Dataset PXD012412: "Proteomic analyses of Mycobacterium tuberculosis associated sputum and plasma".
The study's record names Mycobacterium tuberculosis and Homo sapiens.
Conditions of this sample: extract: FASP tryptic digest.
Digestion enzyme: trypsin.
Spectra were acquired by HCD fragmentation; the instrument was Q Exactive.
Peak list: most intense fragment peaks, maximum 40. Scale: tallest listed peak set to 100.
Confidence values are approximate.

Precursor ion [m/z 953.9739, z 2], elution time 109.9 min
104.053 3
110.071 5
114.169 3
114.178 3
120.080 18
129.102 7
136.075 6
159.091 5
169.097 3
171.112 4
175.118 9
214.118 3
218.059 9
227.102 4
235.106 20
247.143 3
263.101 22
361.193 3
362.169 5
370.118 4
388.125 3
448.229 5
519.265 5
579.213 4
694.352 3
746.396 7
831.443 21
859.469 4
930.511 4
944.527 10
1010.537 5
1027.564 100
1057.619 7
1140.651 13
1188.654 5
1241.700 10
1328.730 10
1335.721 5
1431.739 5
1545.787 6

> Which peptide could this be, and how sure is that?
DFVNCSTLPALNLASWR
Reliability: 99%
Other contenders: none in contention

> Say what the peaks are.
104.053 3 n/a
110.071 5 n/a
114.169 3 n/a
114.178 3 n/a
120.080 18 Imm-F
129.102 7 n/a
136.075 6 n/a
159.091 5 Imm-W
169.097 3 internal-PA
171.112 4 n/a
175.118 9 y1+
214.118 3 internal-VN
218.059 9 internal-NC
227.102 4 n/a
235.106 20 a2+
247.143 3 internal-FV
263.101 22 b2+
361.193 3 y2+
362.169 5 b3+
370.118 4 n/a
388.125 3 n/a
448.229 5 y3+
519.265 5 y4+
579.213 4 b5+
694.352 3 n/a
746.396 7 y6+
831.443 21 n/a
859.469 4 y7+
930.511 4 y8+
944.527 10 n/a
1010.537 5 y9-NH3+
1027.564 100 y9+
1057.619 7 n/a
1140.651 13 y10+
1188.654 5 n/a
1241.700 10 y11+
1328.730 10 y12+
1335.721 5 n/a
1431.739 5 y13+
1545.787 6 y14+
Likely interfering peptide: LAMQEFMILPVGAANFR/2 at m/z 954.49, with 831.443 y8+; 944.527 y9+; 1188.654 y11+; 1335.721 y12+